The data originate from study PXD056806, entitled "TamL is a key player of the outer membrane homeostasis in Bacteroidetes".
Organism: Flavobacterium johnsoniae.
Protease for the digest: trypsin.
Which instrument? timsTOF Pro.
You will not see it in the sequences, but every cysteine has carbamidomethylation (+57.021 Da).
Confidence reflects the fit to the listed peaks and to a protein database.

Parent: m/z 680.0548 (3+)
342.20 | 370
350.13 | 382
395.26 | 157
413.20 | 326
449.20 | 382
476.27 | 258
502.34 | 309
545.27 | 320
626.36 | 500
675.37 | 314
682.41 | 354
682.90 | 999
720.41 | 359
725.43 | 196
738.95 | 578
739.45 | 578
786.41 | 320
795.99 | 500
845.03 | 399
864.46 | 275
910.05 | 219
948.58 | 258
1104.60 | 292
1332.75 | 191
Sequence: GYEVLLLDSPIISHLIQK, probability 0.90
Chemical formula: C95H156N22O27 | Calculated mass: 2037.1510 Da | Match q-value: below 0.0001
Fragment annotation:
  342.20 internal EVL
  350.13 b3
  449.20 b4
  675.37 b6
  682.41 y12 2+
  725.43 y6
  738.95 y13 2+
  739.45 y13 2+ iso1
  845.03 y15 2+